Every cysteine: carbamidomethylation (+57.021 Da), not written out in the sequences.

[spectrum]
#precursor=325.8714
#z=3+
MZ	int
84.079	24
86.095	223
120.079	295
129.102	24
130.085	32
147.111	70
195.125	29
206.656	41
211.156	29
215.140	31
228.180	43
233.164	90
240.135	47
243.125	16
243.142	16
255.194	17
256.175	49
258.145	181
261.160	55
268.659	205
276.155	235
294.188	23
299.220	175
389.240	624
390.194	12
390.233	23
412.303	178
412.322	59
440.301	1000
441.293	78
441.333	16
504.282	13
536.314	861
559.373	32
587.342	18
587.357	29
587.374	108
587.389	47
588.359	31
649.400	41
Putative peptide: RVAIFIEK (0.99)
Mods: none | Precursor error: +1.1 ppm | Backbone bonds with an ion: 6 of 7 | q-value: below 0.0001 | Neutral mass: 974.592 Da | Order taken from the database: R1-V2
Peak labels: 86.095: immonium L/I; 120.079: b2-NH3^2; 129.102: y1-H2O; 130.085: y1-NH3; 147.111: y1; 195.125: y3^2; 228.180: a2; 233.164: int. IF-CO; 256.175: b2; 258.145: y2-H2O; 261.160: int. IF; 268.659: y4^2; 276.155: y2; 294.188: b5^2; 299.220: a3; 389.240: y3; 412.303: a4; 440.301: b4; 536.314: y4; 559.373: a5; 587.374: b5; 649.400: y5

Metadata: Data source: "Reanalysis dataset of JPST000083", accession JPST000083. The sample derives from Homo sapiens. The sample: strain: 414C2 induced pluripotent stem cell line; material: cells. For digestion, trypsin was used. Measurements were performed with TripleTOF 5600 as the instrument.